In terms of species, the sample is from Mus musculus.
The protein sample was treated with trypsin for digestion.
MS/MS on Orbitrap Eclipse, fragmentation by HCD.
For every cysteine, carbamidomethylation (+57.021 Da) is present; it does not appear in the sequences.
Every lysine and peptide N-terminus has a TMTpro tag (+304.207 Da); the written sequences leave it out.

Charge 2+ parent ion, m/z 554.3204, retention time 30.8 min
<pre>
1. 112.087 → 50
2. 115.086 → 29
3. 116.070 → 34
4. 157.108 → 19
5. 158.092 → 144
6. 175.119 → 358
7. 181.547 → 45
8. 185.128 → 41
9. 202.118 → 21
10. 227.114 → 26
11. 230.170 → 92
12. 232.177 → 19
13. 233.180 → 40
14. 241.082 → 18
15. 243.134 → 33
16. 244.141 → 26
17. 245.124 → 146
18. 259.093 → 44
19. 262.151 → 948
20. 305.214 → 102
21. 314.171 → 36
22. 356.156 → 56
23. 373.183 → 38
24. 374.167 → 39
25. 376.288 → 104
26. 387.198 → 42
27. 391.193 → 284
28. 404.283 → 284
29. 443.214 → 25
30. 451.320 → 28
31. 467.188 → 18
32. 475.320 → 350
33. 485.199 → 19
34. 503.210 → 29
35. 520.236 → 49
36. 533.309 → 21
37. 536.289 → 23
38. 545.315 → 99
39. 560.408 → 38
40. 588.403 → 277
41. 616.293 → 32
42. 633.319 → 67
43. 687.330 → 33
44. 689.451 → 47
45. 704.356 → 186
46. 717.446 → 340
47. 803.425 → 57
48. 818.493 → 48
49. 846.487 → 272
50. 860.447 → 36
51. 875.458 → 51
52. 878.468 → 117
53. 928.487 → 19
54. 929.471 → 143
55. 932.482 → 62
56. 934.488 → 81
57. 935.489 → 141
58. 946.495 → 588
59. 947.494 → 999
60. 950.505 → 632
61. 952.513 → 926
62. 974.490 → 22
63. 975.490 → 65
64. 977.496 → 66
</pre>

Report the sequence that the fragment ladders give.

The neutral mass is 1106.626 Da for the 2+ precursor at m/z 554.3204.

y fragments, read from the C-terminus, starting with one water and one proton (19.018):
y1 175.119: +156.101 = R
y2 262.151: +87.032 = S
y3 391.193: +129.042 = E
y4 520.236: +129.043 = E
y5 633.319: +113.083 = L/I
y6 704.356: +71.037 = A
Step from the final y ion to the whole peptide (MH+): 403.28 = V with the terminal +304.21

With a proton (1.007) as the starting point, the b ladder from the N-terminus reads:
b1 404.283: +403.276 = V with the terminal +304.21
b2 475.320: +71.037 = A
b3 588.403: +113.083 = L/I
b4 717.446: +129.043 = E
b5 846.487: +129.041 = E
Step from the last b ion to MH+ less water: 243.14 = a gap consistent with R + S

The peptide comes out as VALEESR, calculated mass 1106.626 Da. Telling L from I takes more than these masses.

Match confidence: very strong
Interpreted peaks:
imm. R-NH3	112.09
y1-H2O	157.11
y1-NH3	158.09
y1	175.12
internal AL	185.13
internal EE-H2O	241.08
internal LE	243.13
y2-H2O	244.14
y2-NH3	245.12
internal EE	259.09
y2	262.15
intact tag	305.21
internal ALE	314.17
y3-H2O	373.18
y3-NH3	374.17
a1	376.29
y3	391.19
b1	404.28
internal ALEE	443.21
b2	475.32
y4-NH3	503.21
y4	520.24
parent-H2O++	545.32
a3	560.41
b3	588.40
y5-NH3	616.29
y5	633.32
y6-NH3	687.33
a4	689.45
y6	704.36
b4	717.45
a5	818.49
b5	846.49